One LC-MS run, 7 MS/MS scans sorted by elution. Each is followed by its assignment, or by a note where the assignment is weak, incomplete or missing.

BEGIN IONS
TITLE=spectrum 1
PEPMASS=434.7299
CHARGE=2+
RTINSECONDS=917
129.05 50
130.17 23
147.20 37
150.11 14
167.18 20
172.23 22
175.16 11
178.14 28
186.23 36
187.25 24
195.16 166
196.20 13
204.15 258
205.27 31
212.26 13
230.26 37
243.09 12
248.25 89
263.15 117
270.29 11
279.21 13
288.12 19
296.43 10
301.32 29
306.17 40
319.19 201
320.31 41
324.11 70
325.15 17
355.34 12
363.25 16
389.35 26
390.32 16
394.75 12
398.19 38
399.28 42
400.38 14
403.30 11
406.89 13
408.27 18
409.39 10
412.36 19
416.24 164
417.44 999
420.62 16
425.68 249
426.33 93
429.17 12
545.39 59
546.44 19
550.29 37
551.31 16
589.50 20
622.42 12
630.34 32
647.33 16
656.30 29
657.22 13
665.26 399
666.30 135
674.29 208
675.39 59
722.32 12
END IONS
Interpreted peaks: 665.26 = b6, 204.15 = y2, 425.68 = prec-H2O^2+, 674.29 = y6, 319.19 = y3, 195.16 = b2, 666.30 = b6 isotope, 324.11 = b3, 675.39 = y6 isotope, 545.39 = y5, 129.05 = y1-H2O, 306.17 = b3-H2O, 550.29 = b5, 147.20 = y1, 186.23 = y2-H2O, 656.30 = y6-H2O, 546.44 = y5 isotope, 551.31 = b5 isotope, 657.22 = y6-H2O isotope
Plausible peptides: {"GHEIIDGK": "leaning, 80%"}

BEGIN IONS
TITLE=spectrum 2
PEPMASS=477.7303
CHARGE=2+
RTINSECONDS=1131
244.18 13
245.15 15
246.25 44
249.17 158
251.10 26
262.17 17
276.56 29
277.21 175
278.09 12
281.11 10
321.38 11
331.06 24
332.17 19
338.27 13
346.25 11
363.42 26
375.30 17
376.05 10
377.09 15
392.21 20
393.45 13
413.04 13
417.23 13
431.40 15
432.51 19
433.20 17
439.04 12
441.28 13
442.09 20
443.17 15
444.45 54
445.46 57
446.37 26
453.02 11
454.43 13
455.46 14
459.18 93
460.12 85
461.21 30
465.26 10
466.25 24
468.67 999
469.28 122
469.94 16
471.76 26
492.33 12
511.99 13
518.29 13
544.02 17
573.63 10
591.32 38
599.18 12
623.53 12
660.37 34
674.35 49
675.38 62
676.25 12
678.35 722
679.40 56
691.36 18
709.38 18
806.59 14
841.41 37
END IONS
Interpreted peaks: nothing assigned
Plausible peptides: no peptide assigned

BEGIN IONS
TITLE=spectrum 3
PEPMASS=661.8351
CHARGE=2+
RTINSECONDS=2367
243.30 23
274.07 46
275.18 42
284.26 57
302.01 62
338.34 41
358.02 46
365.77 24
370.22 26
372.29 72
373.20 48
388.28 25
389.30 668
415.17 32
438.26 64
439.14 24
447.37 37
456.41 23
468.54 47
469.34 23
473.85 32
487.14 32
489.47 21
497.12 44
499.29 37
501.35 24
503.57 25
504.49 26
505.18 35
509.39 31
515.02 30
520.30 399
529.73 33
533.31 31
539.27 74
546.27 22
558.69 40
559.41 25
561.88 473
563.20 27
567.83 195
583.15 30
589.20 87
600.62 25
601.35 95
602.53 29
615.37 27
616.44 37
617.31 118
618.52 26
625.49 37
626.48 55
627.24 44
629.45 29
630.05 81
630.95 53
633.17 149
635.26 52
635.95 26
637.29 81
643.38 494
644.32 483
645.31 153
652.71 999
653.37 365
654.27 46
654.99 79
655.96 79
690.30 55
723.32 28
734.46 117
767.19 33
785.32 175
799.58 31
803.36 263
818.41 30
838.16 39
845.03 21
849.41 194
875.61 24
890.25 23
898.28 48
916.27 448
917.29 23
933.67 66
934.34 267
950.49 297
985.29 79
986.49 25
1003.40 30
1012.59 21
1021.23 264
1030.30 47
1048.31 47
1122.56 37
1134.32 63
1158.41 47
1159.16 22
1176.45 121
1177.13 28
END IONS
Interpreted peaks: 652.71 = prec-H2O^2+, 389.30 = y3, 916.27 = b9-H2O, 520.30 = y4, 950.49 = y8, 934.34 = b9, 1021.23 = y9, 803.36 = b8, 567.83 = y10^2+, 849.41 = y7, 785.32 = b8-H2O, 633.17 = y5, 1176.45 = b11, 734.46 = y6, 589.20 = b6, 302.01 = b3, 284.26 = b3-H2O, 690.30 = b7, 1158.41 = b11-H2O, 1048.31 = b10, 274.07 = a3, 1003.40 = y9-H2O, 917.29 = b9-H2O isotope
Plausible peptides: {"TSIATDTIMNQK": "confident, 99%"}
PTMs: none; Formula: C54H95N15O21S; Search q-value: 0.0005

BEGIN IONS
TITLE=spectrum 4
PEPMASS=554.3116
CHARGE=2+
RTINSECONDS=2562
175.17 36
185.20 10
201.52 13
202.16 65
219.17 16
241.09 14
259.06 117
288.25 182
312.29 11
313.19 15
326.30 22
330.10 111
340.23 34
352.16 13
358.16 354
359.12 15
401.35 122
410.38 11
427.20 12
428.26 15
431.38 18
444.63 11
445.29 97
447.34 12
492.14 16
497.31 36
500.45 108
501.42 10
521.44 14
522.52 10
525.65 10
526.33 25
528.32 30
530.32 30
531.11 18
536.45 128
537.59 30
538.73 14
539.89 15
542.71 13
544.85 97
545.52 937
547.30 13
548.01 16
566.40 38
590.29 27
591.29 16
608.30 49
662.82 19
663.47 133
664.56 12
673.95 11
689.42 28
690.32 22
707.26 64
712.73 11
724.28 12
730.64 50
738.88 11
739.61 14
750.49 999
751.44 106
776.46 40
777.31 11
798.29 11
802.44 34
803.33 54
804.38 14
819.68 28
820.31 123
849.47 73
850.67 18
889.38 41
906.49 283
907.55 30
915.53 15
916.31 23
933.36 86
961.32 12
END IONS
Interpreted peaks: 750.49 = y6, 545.52 = prec-H2O^2+, 358.16 = b4, 906.49 = y8, 288.25 = y2, 663.47 = y5, 820.31 = b8, 401.35 = y3, 259.06 = b3, 330.10 = a4, 500.45 = y4, 751.44 = y6 isotope, 445.29 = b5, 933.36 = b9, 849.47 = y7, 202.16 = b2, 707.26 = b7, 803.33 = b8-NH3, 608.30 = b6, 497.31 = y9^2+, 175.17 = y1, 340.23 = b4-H2O, 802.44 = b8-H2O, 907.55 = y8 isotope, 689.42 = b7-H2O, 590.29 = b6-H2O, 359.12 = b4 isotope, 804.38 = b8-NH3 isotope, 664.56 = y5 isotope, 501.42 = y4 isotope
Plausible peptides: {"NSGVSYVIIR": "confident, 99%"}
PTMs: none; Formula: C49H82N14O15; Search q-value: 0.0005

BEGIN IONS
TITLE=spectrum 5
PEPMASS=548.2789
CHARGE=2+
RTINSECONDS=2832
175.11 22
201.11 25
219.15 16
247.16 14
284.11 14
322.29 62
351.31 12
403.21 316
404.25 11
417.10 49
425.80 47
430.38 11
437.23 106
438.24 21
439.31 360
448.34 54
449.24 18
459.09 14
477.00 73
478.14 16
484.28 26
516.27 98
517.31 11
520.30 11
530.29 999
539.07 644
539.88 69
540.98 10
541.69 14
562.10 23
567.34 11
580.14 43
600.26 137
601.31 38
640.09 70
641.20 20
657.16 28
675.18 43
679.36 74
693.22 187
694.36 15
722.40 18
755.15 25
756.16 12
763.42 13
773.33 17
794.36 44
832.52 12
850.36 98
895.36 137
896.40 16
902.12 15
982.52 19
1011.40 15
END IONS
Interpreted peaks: 539.07 = prec-H2O^2+, 439.31 = y7-H2O^2+, 403.21 = y3, 693.22 = b6, 895.36 = y7, 516.27 = y4, 679.36 = y5, 448.34 = y7^2+, 417.10 = b4, 794.36 = y6, 675.18 = b6-H2O, 580.14 = b5, 201.11 = b2, 562.10 = b5-H2O, 175.11 = y1, 896.40 = y7 isotope, 694.36 = b6 isotope, 517.31 = y4 isotope, 404.25 = y3 isotope
Plausible peptides: {"LSTDYIPMR": "confident, 99%"}
PTMs: none; Formula: C48H78N12O15S; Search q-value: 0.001

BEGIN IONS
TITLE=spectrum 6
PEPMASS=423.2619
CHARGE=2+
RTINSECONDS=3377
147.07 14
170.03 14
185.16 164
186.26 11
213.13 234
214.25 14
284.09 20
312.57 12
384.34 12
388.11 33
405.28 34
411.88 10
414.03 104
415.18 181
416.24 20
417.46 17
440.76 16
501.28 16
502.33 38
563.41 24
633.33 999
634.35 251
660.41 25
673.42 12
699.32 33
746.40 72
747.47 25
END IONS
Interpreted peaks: 633.33 = y5, 634.35 = y5 isotope, 213.13 = b2, 415.18 = prec-NH3^2+, 185.16 = a2, 414.03 = prec-H2O^2+, 746.40 = y6, 502.33 = y4, 699.32 = b6, 747.47 = y6 isotope, 147.07 = y1
Plausible peptides: {"VLMELLK": "leaning, 75%"}

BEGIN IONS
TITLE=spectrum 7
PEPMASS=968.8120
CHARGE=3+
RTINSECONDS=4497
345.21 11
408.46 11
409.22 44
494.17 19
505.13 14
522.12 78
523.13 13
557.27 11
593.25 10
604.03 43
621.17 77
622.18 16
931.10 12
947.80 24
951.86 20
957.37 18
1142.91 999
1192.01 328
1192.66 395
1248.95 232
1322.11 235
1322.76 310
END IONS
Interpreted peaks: 1142.91 = y20^2+, 1192.01 = y21^2+, 1322.11 = y23^2+, 1248.95 = y22^2+, 522.12 = b4, 621.17 = b5, 409.22 = b3, 604.03 = b5-NH3, 622.18 = b5 isotope, 523.13 = b4 isotope
Plausible peptides: {"NM[+15.9949]FIVPTDEELANFKPDFVVYNASK": "tentative, 60%"}

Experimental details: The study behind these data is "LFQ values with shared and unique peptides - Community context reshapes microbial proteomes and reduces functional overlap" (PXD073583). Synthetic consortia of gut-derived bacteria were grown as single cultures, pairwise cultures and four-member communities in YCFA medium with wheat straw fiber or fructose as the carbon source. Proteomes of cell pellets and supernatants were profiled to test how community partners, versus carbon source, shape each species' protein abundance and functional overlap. Conditions of this sample: medium: YCFA medium. Protease: trypsin. Fragmentation = CID. Fragments were measured at unit resolution, so match them within 0.5 m/z.